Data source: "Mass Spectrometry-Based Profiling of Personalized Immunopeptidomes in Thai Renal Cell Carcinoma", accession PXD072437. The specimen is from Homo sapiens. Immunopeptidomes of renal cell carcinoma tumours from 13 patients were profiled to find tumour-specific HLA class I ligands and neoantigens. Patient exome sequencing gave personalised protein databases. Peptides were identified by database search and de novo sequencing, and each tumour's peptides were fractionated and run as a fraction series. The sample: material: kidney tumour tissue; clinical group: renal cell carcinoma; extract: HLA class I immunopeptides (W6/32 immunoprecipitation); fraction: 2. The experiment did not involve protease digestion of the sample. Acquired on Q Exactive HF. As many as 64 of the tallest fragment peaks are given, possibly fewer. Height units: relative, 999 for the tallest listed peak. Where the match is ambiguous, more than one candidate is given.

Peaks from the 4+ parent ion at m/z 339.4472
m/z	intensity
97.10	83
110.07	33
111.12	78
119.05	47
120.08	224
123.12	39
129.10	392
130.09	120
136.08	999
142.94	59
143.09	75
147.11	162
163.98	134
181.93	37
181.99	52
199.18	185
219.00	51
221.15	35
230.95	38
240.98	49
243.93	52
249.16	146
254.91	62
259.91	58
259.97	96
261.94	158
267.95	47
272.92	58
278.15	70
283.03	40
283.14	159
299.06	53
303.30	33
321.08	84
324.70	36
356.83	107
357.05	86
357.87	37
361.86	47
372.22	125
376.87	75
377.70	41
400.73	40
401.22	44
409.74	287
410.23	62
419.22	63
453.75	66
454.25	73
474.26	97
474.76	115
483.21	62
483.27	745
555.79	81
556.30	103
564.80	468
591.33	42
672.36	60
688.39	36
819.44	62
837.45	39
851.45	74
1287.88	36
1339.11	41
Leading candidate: IIYFARKANMK
Est. probability: 99%
Modifications: none
Elemental formula: C63H103N17O14S
Mass error: +0.4 ppm
Source protein: Vascular cell adhesion protein 1 (VCAM1, P19320)
Location: 716-726
Taxon: Homo sapiens
Measured neutral mass: 1353.760 Da
Peak identities: Y immonium at 136.08 | y8^2 at 483.27 | y9^2 at 564.80 | y1-H2O at 129.10 | y7^2 at 409.74 | F immonium at 120.08 | a2 at 199.18 | y1 at 147.11 | y1-NH3 at 130.09 | y8-NH3^2 at 474.76 | y9-NH3^2 at 556.30 | y9^3 at 376.87 | y2 at 278.15 | y7-NH3^2 at 401.22 | y5 at 591.33